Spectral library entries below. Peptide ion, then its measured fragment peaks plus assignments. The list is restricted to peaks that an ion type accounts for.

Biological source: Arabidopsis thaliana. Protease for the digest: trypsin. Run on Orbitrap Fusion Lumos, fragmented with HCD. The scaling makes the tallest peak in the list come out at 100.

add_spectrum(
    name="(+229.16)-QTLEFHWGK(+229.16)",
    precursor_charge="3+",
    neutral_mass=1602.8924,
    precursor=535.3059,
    peakList=[
    (985.53,7,"b(6)"),
    (957.54,3,"a(6)"),
    (903.50,2,"y(5)"),
    (848.47,75,"b(5)"),
    (820.48,14,"a(5)"),
    (756.44,10,"y(4)"),
    (701.40,85,"b(4)"),
    (673.41,9,"a(4)"),
    (623.84,2,"y(8)(2+)"),
    (619.38,100,"y(3)"),
    (614.82,2,"b(8)(2+)"),
    (602.35,2,"y(3)-17"),
    (586.31,3,"b(7)(2+)"),
    (572.36,14,"b(3)"),
    (544.37,2,"a(3)"),
    (529.30,2,"parent-18(3+)"),
    (493.27,16,"b(6)(2+)"),
    (459.28,13,"b(2)"),
    (452.26,5,"y(5)(2+)"),
    (433.30,95,"y(2)"),
    (378.72,16,"y(4)(2+)"),
    (376.28,12,"y(1)"),
    (358.23,7,"b(1)"),
    (324.15,4,"int. HW"),
    (301.68,7,"y(3)-17(2+)"),
    (296.15,3,"int. HW-28"),
    (285.13,9,"int. FH"),
    (257.14,5,"int. FH-28"),
    (230.17,13,"whole tag"),
    (159.09,11,"Imm-W"),
    (120.08,17,"Imm-F"),
    (110.07,74,"Imm-H")
]
)
Reliability: 99%

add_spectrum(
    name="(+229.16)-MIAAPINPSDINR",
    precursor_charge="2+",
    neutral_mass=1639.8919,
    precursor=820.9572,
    peakList=[
    (1280.69,40,"y(12)"),
    (1239.66,10,"b(10)"),
    (1167.61,48,"y(11)"),
    (1096.57,32,"y(10)"),
    (1025.54,75,"y(9)"),
    (940.55,19,"b(7)"),
    (826.50,14,"b(6)"),
    (815.40,9,"y(7)"),
    (812.44,12,"parent-17(2+)"),
    (701.36,16,"y(6)"),
    (616.37,66,"b(4)"),
    (545.33,58,"b(3)"),
    (474.30,43,"b(2)"),
    (446.30,11,"a(2)"),
    (402.25,47,"y(3)"),
    (361.21,56,"b(1)"),
    (333.22,20,"a(1)"),
    (230.17,100,"whole tag"),
    (175.12,21,"y(1)")
]
)
Reliability: 99%

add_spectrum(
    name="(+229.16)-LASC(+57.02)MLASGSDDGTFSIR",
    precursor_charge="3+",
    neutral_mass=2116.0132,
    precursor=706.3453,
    peakList=[
    (1212.55,29,"y(12)"),
    (1141.51,37,"y(11)"),
    (1123.51,11,"y(11)-18"),
    (1054.48,28,"y(10)"),
    (997.46,13,"y(9)"),
    (976.51,11,"b(7)"),
    (910.43,10,"y(8)"),
    (905.48,23,"b(6)"),
    (795.40,30,"y(7)"),
    (792.40,100,"b(5)"),
    (764.40,16,"a(5)"),
    (680.37,40,"y(6)"),
    (661.36,57,"b(4)"),
    (643.34,8,"b(4)-18"),
    (501.33,10,"b(3)"),
    (473.33,13,"a(3)"),
    (230.17,29,"whole tag"),
    (175.12,17,"y(1)"),
    (120.08,8,"Imm-F")
]
)
Reliability: 99%